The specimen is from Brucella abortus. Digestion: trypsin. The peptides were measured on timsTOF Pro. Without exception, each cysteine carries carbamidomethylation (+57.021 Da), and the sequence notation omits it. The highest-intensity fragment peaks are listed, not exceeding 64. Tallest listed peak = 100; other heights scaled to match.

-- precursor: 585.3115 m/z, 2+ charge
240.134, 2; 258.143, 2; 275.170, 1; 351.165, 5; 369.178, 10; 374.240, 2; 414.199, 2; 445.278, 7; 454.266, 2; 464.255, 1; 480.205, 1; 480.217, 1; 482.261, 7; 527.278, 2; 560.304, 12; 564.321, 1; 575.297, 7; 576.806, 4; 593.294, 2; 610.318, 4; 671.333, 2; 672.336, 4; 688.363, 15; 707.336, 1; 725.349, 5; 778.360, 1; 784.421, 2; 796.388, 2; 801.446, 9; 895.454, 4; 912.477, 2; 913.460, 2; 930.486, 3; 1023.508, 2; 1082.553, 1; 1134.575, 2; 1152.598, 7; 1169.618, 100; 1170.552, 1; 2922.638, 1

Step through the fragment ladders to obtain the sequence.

The neutral mass of the precursor (m/z 585.3115, 2+) is 1168.608 Da.

Starting from water plus a proton (19.018), the y series reads from the C-terminus:
y2 275.170: +256.152 = maybe K + Q; order not shown
y3 374.240: +99.070 = V
y4 445.278: +71.038 = A
y5 560.304: +115.026 = D
y6 688.363: +128.059 = Q
y7 801.446: +113.083 = L/I
y8 930.486: +129.040 = E
Interval from the last y ion to the full peptide (MH+): 239.13 = an unread stretch

From a start of one proton (1.007), the b ions read from the N-terminal end:
b 240.134: +239.127 = an unread stretch
b 369.178: +129.044 = E
b 482.261: +113.083 = L/I
b 610.318: +128.057 = Q
b 725.349: +115.031 = D
b 796.388: +71.039 = A
b 895.454: +99.066 = V
b 1023.508: +128.054 = Q
What remains between the final b ion and the whole peptide (MH+, less water)? 128.10 = K

That gives <gap 239.127>ELQDAVQK; these steps do not settle the rest. L = Leu or Ile.

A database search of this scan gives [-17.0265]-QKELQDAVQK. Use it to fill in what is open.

239.127 = [-17.0265]-QK (calculated 239.127)
The peptide's calculated mass is 1168.609 Da.

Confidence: very strong
Assignments: 1169.62 = p | 688.36 = y6 | 560.30 = y5 | 369.18 = b3 | 801.45 = y7 | 445.28 = y4 | 482.26 = b4 | 351.17 = b3-H2O | 725.35 = b6 | 610.32 = b5 | 895.45 = b8 | 576.81 = p-NH3²⁺ | 930.49 = y8 | 414.20 = int QDAV | 454.27 = a4 | 671.33 = y6-NH3 | 796.39 = b7 | 240.13 = b2 | 374.24 = y3 | 912.48 = y8-H2O | 258.14 = y2-NH3 | 1023.51 = b9 | 593.29 = b5-NH3 | 784.42 = y7-NH3 | 913.46 = y8-NH3 | 464.26 = b4-H2O | 275.17 = y2 | 707.34 = b6-H2O